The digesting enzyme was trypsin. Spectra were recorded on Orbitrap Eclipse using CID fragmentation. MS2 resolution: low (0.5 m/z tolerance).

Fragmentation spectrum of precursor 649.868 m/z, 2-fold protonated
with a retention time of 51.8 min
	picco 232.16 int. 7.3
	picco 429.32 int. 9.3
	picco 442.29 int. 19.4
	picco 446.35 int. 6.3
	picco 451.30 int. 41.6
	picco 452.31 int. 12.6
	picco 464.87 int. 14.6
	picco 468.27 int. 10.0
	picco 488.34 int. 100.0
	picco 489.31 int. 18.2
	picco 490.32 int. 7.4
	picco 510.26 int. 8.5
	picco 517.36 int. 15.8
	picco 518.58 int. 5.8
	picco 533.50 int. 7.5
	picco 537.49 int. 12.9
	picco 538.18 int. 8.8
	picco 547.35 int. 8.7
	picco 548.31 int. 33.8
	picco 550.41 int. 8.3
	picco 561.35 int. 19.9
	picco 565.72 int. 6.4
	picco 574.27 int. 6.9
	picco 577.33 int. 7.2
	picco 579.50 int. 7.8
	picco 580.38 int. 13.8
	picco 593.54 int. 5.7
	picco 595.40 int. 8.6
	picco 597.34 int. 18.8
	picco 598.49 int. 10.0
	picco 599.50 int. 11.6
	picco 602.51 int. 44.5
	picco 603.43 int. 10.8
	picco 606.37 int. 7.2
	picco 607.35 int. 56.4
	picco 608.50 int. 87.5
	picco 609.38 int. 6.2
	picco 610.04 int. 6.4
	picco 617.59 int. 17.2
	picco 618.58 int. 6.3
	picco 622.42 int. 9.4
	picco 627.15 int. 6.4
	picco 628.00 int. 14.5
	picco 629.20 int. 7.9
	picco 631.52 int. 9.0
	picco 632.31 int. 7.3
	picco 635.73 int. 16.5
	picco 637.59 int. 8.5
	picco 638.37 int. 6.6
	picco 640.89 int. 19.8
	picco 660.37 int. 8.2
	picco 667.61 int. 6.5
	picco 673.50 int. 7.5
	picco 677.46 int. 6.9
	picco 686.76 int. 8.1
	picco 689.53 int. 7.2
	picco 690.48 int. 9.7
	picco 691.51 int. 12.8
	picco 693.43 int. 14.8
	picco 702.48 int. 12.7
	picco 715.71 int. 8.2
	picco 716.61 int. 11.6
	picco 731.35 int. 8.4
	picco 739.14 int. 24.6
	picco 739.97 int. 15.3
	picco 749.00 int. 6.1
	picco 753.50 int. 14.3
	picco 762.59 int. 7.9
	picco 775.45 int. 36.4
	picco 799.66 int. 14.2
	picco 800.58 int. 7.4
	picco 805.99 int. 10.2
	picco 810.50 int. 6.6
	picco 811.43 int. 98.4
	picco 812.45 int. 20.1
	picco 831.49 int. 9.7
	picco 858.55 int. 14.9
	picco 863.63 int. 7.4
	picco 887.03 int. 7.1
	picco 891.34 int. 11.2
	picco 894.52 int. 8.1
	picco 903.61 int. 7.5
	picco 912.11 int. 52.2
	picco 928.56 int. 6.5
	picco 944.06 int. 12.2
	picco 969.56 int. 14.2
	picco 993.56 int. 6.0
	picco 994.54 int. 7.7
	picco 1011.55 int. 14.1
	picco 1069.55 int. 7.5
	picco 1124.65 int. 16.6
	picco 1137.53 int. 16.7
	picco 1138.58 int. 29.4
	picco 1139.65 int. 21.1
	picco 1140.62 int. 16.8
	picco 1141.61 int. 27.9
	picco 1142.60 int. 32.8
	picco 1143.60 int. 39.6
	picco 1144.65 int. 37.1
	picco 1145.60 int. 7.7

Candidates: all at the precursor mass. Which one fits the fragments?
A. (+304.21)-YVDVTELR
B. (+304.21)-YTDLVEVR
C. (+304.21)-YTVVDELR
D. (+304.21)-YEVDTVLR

Best fit: D
Matched b and y ions per candidate: 6 for A, 3 for B, 5 for C and 10 for D.

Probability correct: 0.99
Peak assignments:
488.34 y4
702.48 y6
831.49 y7
468.27 b1
597.34 b2
811.43 b4
1011.55 b6
1124.65 b7
579.50 b2-H2O
894.52 b5-H2O
993.56 b6-H2O
640.89 precursor-H2O²⁺
489.31 y4 isotope
812.45 b4 isotope